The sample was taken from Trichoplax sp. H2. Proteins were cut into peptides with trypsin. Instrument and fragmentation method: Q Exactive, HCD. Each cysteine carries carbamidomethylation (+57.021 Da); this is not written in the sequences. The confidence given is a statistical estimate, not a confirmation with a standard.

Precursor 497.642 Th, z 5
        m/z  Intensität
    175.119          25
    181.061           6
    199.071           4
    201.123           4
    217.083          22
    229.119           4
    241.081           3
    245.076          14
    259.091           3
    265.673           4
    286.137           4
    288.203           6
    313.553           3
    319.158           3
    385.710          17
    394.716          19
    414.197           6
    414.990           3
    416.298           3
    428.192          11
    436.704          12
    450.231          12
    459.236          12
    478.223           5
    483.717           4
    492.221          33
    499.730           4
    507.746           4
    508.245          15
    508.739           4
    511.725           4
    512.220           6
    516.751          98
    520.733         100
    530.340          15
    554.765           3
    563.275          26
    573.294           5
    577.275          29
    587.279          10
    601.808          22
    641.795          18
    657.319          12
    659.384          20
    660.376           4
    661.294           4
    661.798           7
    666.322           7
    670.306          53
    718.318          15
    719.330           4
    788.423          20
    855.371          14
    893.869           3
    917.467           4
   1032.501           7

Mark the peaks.
175.119 is y1 +R, 288.203 is y2 +L, 416.298 is y3 +K, 530.340 is y4 +N, 265.673 is y4++, 659.384 is y5 +E, 788.423 is y6 +E, 394.716 is y6++, 917.467 is y7 +E, 459.236 is y7++, 1032.501 is y8 +D, 516.751 is y8++, 573.294 is y9++ +I, 601.808 is y10++ +G, 666.322 is y11++ +E, 719.330 is y18+++, 587.279 is b5, 718.318 is b6 +M, 855.371 is b7 +H, 428.192 is b7++, 492.221 is b8++ +Q, 520.733 is b9++ +G, 577.275 is b10++ +L, 641.795 is b11++ +E, 670.306 is b12++ +G, 385.710 is y6-H2O++, 450.231 is y7-H2O++, 507.746 is y8-H2O++, 657.319 is y11-H2O++, 511.725 is b9-H2O++, 512.220 is b9-NH3++, 661.294 is b12-H2O++, 661.798 is b12-NH3++, 201.123 is internal ID-CO, 217.083 is internal DE-CO, 229.119 is internal ID, 241.081 is internal EE-H2O, 245.076 is internal DE, 259.091 is internal EE, 286.137 is internal GID

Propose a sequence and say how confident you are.
* TRAEEMHQGLEGIDEEENKLR 0.99

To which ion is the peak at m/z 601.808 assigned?
m/z 601.808: y10++, the last 10 residues (GIDEEENKLR), charge 2+.

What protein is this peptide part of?
Uncharacterized protein (TRIADDRAFT_60038, B3S747, Trichoplax adhaerens), residues 113 to 133.

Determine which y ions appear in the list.
y1, y2, y3, y4, y5, y6, y7, y8, y9, y10, y11 and y18.